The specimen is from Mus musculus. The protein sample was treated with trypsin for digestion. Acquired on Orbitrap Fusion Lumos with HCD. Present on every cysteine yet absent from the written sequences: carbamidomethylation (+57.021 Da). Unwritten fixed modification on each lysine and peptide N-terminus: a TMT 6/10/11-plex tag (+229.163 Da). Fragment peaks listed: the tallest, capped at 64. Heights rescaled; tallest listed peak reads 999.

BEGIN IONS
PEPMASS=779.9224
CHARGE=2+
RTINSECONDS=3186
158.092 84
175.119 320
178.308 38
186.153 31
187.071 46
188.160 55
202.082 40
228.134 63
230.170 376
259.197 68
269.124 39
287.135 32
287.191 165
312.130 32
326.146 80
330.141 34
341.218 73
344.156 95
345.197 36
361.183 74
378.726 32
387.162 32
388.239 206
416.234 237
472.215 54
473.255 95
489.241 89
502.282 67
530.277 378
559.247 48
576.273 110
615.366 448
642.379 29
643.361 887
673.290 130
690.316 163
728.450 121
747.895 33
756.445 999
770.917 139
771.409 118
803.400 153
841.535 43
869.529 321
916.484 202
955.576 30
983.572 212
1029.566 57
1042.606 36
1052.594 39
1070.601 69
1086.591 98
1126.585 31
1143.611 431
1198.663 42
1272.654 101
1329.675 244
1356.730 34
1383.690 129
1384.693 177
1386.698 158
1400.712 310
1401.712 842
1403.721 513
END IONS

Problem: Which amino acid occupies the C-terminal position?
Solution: Arginine, i.e. R.

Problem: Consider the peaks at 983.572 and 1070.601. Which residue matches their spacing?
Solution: gap=87.029; residue=serine (S); residue mass=87.032

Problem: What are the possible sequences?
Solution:
1. GEGGILINSQGER (confidence 99%)

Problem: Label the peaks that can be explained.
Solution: 756.445 b6, 643.361 b5, 615.366 a5, 1143.611 y11, 530.277 b4, 230.170 whole tag, 869.529 b7, 175.119 y1, 416.234 b2, 983.572 b8, 388.239 a2, 916.484 y8, 287.191 b1, 690.316 y6, 803.400 y7, 770.917 prec-18(2+), 673.290 y6-17, 728.450 a6, 771.409 prec-17(2+), 576.273 y5, 1272.654 y12, 1086.591 y10, 473.255 b3, 344.156 y3-17, 489.241 y4, 158.092 y1-17, 361.183 y3, 341.218 internal LIN, 1070.601 b9, 259.197 a1, 502.282 a4, 228.134 internal IN, 1029.566 y9, 472.215 y4-17, 559.247 y5-17, 187.071 internal EG, 841.535 a7, 1198.663 b10, 202.082 internal NS, 1052.594 b9-18, 1042.606 a9, 330.141 internal NSQ, 312.130 internal NSQ-18, 287.135 y2-17, 387.162 internal NSQG, 1126.585 y11-17, 955.576 a8

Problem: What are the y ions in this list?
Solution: y1, y3, y4, y5, y6, y7, y8, y9, y10, y11 and y12.

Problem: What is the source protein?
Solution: Succinate dehydrogenase [ubiquinone] flavoprotein subunit, mitochondrial (Sdha, Q8K2B3), residues 313 to 325.